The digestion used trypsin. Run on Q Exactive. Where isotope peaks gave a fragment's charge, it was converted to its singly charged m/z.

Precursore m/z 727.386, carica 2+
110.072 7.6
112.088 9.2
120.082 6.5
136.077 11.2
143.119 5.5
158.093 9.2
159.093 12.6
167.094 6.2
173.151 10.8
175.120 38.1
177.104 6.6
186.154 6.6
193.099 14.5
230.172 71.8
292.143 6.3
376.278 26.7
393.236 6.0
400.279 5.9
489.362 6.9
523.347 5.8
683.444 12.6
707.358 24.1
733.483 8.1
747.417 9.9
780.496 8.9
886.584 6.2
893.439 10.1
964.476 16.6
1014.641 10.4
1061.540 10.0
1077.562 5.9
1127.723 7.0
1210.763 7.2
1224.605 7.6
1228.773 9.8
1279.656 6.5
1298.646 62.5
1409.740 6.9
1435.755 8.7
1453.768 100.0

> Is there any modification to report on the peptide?
Yes. Modification list: a TMT 6/10/11-plex tag on the N-terminus.

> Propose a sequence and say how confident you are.
[TMT6plex]-YNAEWALTTR
Confidence in the match: 99%
Close rivals: nothing close

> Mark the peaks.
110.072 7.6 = none
112.088 9.2 = R-NH3 immonium
120.082 6.5 = none
136.077 11.2 = Y immonium
143.119 5.5 = none
158.093 9.2 = y1-NH3+
159.093 12.6 = W immonium
167.094 6.2 = none
173.151 10.8 = none
175.120 38.1 = y1+
177.104 6.6 = none
186.154 6.6 = none
193.099 14.5 = none
230.172 71.8 = intact tag
292.143 6.3 = none
376.278 26.7 = none
393.236 6.0 = b1+
400.279 5.9 = none
489.362 6.9 = none
523.347 5.8 = none
683.444 12.6 = none
707.358 24.1 = b4+
733.483 8.1 = none
747.417 9.9 = y6+
780.496 8.9 = none
886.584 6.2 = none
893.439 10.1 = b5+
964.476 16.6 = b6+
1014.641 10.4 = none
1061.540 10.0 = y9+
1077.562 5.9 = b7+
1127.723 7.0 = none
1210.763 7.2 = none
1224.605 7.6 = none
1228.773 9.8 = none
1279.656 6.5 = b9+
1298.646 62.5 = none
1409.740 6.9 = none
1435.755 8.7 = none
1453.768 100.0 = p+

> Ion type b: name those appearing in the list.
b1, b4, b5, b6, b7 and b9.

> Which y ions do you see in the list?
y1, y6 and y9.

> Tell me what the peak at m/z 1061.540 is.
At m/z 1061.540: y9+, corresponding to the last 9 residues (NAEWALTTR), charge 1+.

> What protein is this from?
Phosphoenolpyruvate-protein phosphotransferase (phbI, P23536), residues 101 to 110.